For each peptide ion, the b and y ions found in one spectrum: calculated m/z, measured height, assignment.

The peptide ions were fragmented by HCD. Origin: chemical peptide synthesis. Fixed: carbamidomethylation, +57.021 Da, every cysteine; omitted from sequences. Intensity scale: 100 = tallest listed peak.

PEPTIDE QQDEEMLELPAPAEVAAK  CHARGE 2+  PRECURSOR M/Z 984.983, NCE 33
147.1128 5 y1
218.1499 2 y2
289.1870 5 y3
388.2554 8 y4
517.2980 6 y5
685.3879 33 y7
756.4250 7 y8
853.4778 100 y9
966.5618 33 y10
1095.6045 22 y11
1208.6885 14 y12
1339.7290 4 y13

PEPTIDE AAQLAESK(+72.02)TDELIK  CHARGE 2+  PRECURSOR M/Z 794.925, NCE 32
143.0815 25 b2
147.1128 34 y1
260.1969 12 y2
271.1401 100 b3
373.2809 6 y3
384.2242 34 b4
455.2613 8 b5
502.3235 12 y4
584.3038 6 b6
603.3167 6 y10++
617.3505 6 y5
665.3303 7 b12++
671.3359 5 b7
718.3981 18 y6
723.8879 2 y12++
759.4065 1 y13++
918.5142 13 y7
972.4996 1 b9
1005.5463 49 y8
1134.5889 66 y9
1205.6260 50 y10
1318.7101 16 y11
1329.6532 2 b12

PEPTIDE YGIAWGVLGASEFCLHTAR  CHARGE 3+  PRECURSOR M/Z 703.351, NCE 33
175.1190 44 y1
221.0921 34 b2
246.1561 11 y2
299.1770 5 y5++
334.1761 43 b3
347.2037 26 y3
405.2133 16 b4
452.7265 8 y7++
484.2627 44 y4
560.7639 18 y9++
591.2925 7 b5
596.2824 18 y10++
597.3467 15 y5
624.7932 32 y11++
681.3351 43 y12++
757.3774 36 y6
759.3801 17 y14++
887.9383 7 y16++
904.4458 49 y7
917.4880 8 b9
1033.4884 17 y8
1120.5204 52 y9
1191.5575 28 y10
1248.5790 100 y11
1361.6631 49 y12
1517.7529 9 y14

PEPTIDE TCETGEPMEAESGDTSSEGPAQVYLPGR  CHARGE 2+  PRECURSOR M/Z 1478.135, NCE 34
175.1190 31 y1
329.1932 100 y3
391.1282 18 b3
442.2773 46 y4
605.3406 25 y5
704.4090 24 y6
1057.5789 35 y10
1360.6855 18 y13
1720.8137 20 y17

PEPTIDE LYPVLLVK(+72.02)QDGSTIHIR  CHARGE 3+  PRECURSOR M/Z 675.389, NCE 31
175.1190 76 y1
213.1346 17 y3++
277.1547 28 b2
288.2030 26 y2
374.2074 4 b3
392.2272 8 y7++
425.2619 24 y3
449.7407 5 y8++
473.2758 1 b4
513.7700 5 y9++
538.3460 11 y4
586.3599 9 b5
613.8280 38 y10++
639.3937 9 y5
663.3622 25 y11++
719.9042 21 y12++
726.4257 9 y6
776.4463 23 y13++
783.4471 42 y7
800.4532 100 b14++
825.9805 5 y14++
874.5069 26 y15++
1026.5327 69 y9
1226.6488 32 y10
1325.7172 10 y11
1438.8013 6 y12

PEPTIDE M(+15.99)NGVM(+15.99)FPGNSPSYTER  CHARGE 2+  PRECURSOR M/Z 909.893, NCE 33
175.1190 18 y1
262.0856 15 b2
304.1616 2 y2
319.1071 13 b3
405.2092 4 y3
418.1755 10 b4
554.2569 5 y10++
565.2109 4 b5
568.2725 3 y4
627.7911 2 y11++
655.3046 2 y5
712.2793 2 b6
752.3574 17 y6
839.3893 10 y7
953.4323 3 y8
1010.4537 9 y9
1107.5065 100 y10
1254.5750 29 y11
1500.6787 1 y13
1557.7002 2 y14

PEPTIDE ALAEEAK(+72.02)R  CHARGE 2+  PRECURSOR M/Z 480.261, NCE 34
175.1190 25 y1
185.1284 35 b2
256.1656 6 b3
375.2350 4 y2
385.2082 1 b4
446.2722 18 y3
575.3148 32 y4
704.3574 36 y5
775.3945 100 y6
888.4785 3 y7

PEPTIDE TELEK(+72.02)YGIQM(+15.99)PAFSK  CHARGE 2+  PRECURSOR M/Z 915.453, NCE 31
147.1128 100 y1
231.0975 82 b2
234.1448 32 y2
344.1816 54 b3
381.2133 31 y3
412.7022 2 y7++
452.2504 16 y4
469.2442 5 y8++
473.2242 15 b4
549.3031 75 y5
579.2866 5 y10++
696.3385 41 y6
824.3971 15 y7
836.4036 39 b6
842.4004 9 b14++
893.4251 13 b7
937.4811 8 y8
994.5026 32 y9
1006.5092 3 b8
1134.5677 13 b9
1157.5659 61 y10
1281.6031 7 b10
1357.6820 7 y11
1486.7246 7 y12
1599.8087 11 y13

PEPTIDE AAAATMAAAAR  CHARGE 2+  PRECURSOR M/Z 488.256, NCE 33
143.0815 63 b2
175.1190 32 y1
214.1186 100 b3
246.1561 1 y2
285.1557 50 b4
346.1814 1 y7++
386.2034 1 b5
517.2439 1 b6
691.3556 86 y7
762.3927 67 y8
833.4298 88 y9

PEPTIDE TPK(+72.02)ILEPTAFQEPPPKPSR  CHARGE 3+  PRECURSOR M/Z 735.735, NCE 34
175.1190 11 y1
199.1077 4 b2
292.6794 3 y5++
341.2057 20 y6++
359.2037 10 y3
389.7321 38 y7++
399.2238 14 b3
476.7711 1 b8++
512.3079 10 b4
584.3515 19 y5
591.8170 3 y10++
625.3920 7 b5
681.4042 28 y6
726.3857 17 y13++
754.4345 20 b6
778.4570 100 y7
790.9070 4 y14++
847.4490 4 y15++
907.4996 12 y8
952.5350 2 b8
1023.5721 12 b9
1035.5582 11 y9
1170.6405 3 b10
1182.6266 6 y10
1253.6637 2 y11
1451.7642 5 y13

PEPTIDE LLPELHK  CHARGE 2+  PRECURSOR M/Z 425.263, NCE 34
147.1128 23 y1
227.1754 19 b2
284.1717 56 y2
312.1792 38 y5++
397.2558 36 y3
526.2984 22 y4
623.3511 100 y5
703.4138 4 b6
736.4352 4 y6

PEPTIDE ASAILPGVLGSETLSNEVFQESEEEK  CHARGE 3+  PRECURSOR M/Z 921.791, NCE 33
147.1128 24 y1
159.0764 8 b2
230.1135 38 b3
276.1554 15 y2
343.1976 90 b4
405.1980 6 y3
456.2816 29 b5
534.2406 15 y4
621.2726 45 y5
709.4243 16 b8
750.3152 39 y6
878.3738 34 y7
1025.4421 100 y8
1077.5078 8 y19++
1124.5106 32 y9
1154.5450 16 y21++
1253.5532 21 y10
1367.5962 16 y11
1454.6282 34 y12
1567.7123 11 y13
1668.7599 8 y14
1941.8560 8 y17

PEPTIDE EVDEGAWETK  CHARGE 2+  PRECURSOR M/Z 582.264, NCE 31
147.1128 54 y1
229.1183 19 b2
248.1605 49 y2
317.6634 1 y5++
344.1452 6 b3
377.2031 21 y3
468.2089 4 y8++
473.1878 3 b4
563.2824 51 y4
601.2464 1 b6
634.3195 17 y5
691.3409 100 y6
820.3835 29 y7
935.4105 80 y8
1034.4789 7 y9

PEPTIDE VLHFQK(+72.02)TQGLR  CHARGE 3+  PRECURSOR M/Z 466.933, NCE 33
175.1190 55 y1
213.1598 8 b2
287.6690 2 y5++
288.2030 8 y2
345.2245 93 y3
350.2187 68 b3
387.7271 2 y6++
413.2345 2 b6++
463.7584 2 b7++
473.2831 100 y4
497.2871 25 b4
574.3307 88 y5
593.8200 9 y9++
625.3456 38 b5
650.3621 2 y10++
774.4468 21 y6
825.4617 11 b6
902.5054 8 y7
926.5094 2 b7
1049.5739 18 y8